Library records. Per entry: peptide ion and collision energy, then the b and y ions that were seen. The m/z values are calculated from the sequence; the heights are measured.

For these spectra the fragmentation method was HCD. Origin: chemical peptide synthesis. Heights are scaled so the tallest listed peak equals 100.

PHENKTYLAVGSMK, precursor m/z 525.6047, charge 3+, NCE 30
(147.113, 24) = y1+
(235.119, 52) = b2+
(278.153, 12) = y2+
(354.177, 14) = b6++
(364.162, 7) = b3+
(365.185, 6) = y3+
(422.207, 43) = y4+
(434.733, 2) = y8++
(435.709, 14) = b7++
(492.251, 12) = b8++
(521.275, 44) = y5+
(527.769, 8) = b9++
(549.305, 4) = y10++
(592.312, 100) = y6+
(606.299, 24) = b5+
(649.330, 6) = b12++
(670.848, 13) = y12++
(705.396, 57) = y7+
(707.347, 7) = b6+
(739.377, 35) = y13++
(868.460, 35) = y8+
(870.410, 6) = b7+
(969.507, 12) = y9+
(1097.602, 2) = y10+

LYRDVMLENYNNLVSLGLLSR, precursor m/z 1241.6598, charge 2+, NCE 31
(175.119, 86) = y1+
(262.151, 23) = y2+
(277.155, 16) = b2+
(375.235, 14) = y3+
(433.256, 32) = b3+
(545.341, 42) = y5+
(548.283, 100) = b4+
(647.351, 17) = b5+
(658.425, 29) = y6+
(745.457, 66) = y7+
(763.359, 26) = b12++
(778.392, 14) = b6+
(819.901, 43) = b13++
(844.525, 17) = y8+
(891.476, 14) = b7+
(957.609, 26) = y9+
(998.004, 12) = b17++
(1020.518, 97) = b8+
(1071.652, 17) = y10+
(1103.586, 22) = y19++
(1134.561, 29) = b9+
(1185.118, 19) = y20++
(1185.695, 33) = y11+
(1297.625, 16) = b10+
(1348.758, 41) = y12+
(1411.667, 17) = b11+
(1462.801, 89) = y13+
(1591.844, 28) = y14+
(1638.794, 15) = b13+
(1704.928, 25) = y15+
(1737.863, 30) = b14+
(1835.968, 35) = y16+
(1935.037, 39) = y17+

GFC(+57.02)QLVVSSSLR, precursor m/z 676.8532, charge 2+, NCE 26
(175.119, 4) = y1+
(205.097, 8) = b2+
(288.203, 2) = y2+
(365.128, 20) = b3+
(375.235, 5) = y3+
(462.267, 18) = y4+
(493.186, 9) = b4+
(549.299, 58) = y5+
(574.808, 25) = y10++
(606.270, 23) = b5+
(648.367, 86) = y6+
(705.339, 17) = b6+
(747.436, 100) = y7+
(804.407, 8) = b7+
(860.520, 52) = y8+
(891.439, 3) = b8+
(988.579, 39) = y9+
(1148.609, 11) = y10+

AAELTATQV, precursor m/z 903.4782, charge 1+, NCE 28
(143.081, 27) = b2+
(246.145, 38) = y2+
(272.124, 100) = b3+
(347.193, 52) = y3+
(385.208, 58) = b4+
(418.230, 17) = y4+
(486.256, 97) = b5+
(519.277, 27) = y5+
(557.293, 83) = b6+
(632.361, 10) = y6+
(658.341, 61) = b7+
(761.404, 3) = y7+
(786.399, 26) = b8+

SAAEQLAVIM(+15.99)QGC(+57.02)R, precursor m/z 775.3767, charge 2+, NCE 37
(159.076, 73) = b2+
(175.119, 28) = y1+
(230.114, 68) = b3+
(335.150, 8) = y2+
(359.156, 42) = b4+
(392.171, 31) = y3+
(487.215, 20) = b5+
(520.230, 34) = y4+
(600.299, 19) = b6+
(667.265, 50) = y5+
(671.336, 10) = b7+
(770.404, 2) = b8+
(780.349, 68) = y6+
(879.418, 60) = y7+
(950.455, 100) = y8+
(1063.539, 40) = y9+
(1191.597, 17) = y10+

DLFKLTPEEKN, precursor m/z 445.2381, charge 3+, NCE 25
(133.061, 3) = y1+
(229.118, 26) = b2+
(261.156, 7) = y2+
(308.650, 84) = y5++
(359.174, 2) = y6++
(359.710, 5) = b6++
(376.187, 4) = b3+
(390.198, 14) = y3+
(479.764, 13) = y8++
(504.282, 5) = b4+
(519.241, 11) = y4+
(553.298, 100) = y9++
(609.840, 1) = y10++
(616.294, 58) = y5+
(617.366, 11) = b5+
(717.341, 8) = y6+
(718.413, 17) = b6+
(830.425, 14) = y7+